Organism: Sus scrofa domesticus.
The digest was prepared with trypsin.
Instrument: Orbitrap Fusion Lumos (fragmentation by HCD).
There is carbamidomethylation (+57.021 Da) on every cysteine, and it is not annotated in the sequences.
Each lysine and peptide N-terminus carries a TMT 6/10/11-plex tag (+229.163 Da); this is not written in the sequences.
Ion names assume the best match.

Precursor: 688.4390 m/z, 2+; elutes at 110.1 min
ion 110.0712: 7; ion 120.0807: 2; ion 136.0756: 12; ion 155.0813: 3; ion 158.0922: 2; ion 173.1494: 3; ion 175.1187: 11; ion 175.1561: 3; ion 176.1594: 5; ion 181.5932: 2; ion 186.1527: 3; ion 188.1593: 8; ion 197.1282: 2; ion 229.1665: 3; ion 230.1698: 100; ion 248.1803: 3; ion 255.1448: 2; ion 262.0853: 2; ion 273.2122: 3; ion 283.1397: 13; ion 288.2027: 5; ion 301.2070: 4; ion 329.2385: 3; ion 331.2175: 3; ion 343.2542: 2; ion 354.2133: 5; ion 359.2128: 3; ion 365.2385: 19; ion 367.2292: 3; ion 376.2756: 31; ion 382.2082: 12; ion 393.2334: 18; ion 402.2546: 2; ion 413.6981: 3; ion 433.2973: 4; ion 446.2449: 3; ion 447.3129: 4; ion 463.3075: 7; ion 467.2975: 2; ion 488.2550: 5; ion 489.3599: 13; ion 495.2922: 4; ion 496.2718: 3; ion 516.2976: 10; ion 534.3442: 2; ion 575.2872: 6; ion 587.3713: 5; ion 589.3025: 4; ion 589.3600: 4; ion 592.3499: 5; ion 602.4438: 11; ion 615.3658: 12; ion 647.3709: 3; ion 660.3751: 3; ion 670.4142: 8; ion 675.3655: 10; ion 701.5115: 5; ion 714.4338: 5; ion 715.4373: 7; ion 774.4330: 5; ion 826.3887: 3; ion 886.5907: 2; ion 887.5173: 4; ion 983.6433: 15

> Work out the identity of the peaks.
376.2756 y1 +K
489.3599 y2 +L
602.4438 y3 +I
701.5115 y4 +V
886.5907 y6 +GQ
983.6433 y7 +P
393.2334 b1 +Y
675.3655 b4 +PGQ
774.4330 b5 +V
887.5173 b6 +I
365.2385 a1
647.3709 a4
283.1397 int. PGQ
382.2082 int. PGQV
495.2922 int. PGQVI
136.0756 Y immonium
230.1698 tag ion

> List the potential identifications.
YPGQVILK
Confidence in the match: high, 99%
Probably mixed in: ATNVVM[Oxidation]NYSEIESK, charge 3, m/z 687.03; its peaks: b2 402.2546, y2 463.3075, b3 516.2976, y3 592.3499, b4 615.3658, b5 714.4338